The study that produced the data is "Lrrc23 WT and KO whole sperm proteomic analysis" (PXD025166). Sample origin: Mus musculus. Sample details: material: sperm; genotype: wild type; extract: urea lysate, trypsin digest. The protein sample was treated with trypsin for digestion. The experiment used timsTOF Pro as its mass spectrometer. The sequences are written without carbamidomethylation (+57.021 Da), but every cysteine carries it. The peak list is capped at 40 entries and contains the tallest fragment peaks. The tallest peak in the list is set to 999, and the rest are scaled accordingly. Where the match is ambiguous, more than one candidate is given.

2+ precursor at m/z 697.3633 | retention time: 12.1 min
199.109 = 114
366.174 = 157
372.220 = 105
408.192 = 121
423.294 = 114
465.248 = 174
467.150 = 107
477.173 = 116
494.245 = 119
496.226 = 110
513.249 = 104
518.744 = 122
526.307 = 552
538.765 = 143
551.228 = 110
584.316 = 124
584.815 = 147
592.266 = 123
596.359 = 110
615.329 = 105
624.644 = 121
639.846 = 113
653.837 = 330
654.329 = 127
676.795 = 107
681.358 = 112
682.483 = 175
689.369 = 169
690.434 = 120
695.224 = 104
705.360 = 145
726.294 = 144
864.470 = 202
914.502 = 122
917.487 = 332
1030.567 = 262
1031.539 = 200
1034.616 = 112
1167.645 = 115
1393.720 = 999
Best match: PEHIDIYHLTR
ID confidence: very high
Formula: C63H96N18O18; Calculated monoisotopic mass: 1392.7150 Da; Precursor error: -2.1 ppm; Share of listed intensity explained: 51%; Backbone bonds with an ion: 6 of 10; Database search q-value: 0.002; Termini: one end was not made by the enzyme; Order not shown by the fragments: P1-E2, H8-R11
Annotation:
- y4, 526.307
- y5 +Y, 689.369
- y7 +DI, 917.487
- y8 +I, 1030.567
- y9 +H, 1167.645
- y9^2+, 584.316
- b5, 592.266
- b6 +I, 705.360
- y3-NH3, 372.220
- y10-H2O^2+, 639.846
- b8-H2O^2+, 494.245
- a2, 199.109
- precursor, 1393.720
- HID internal, 366.174
- y9^2+ iso1, 584.815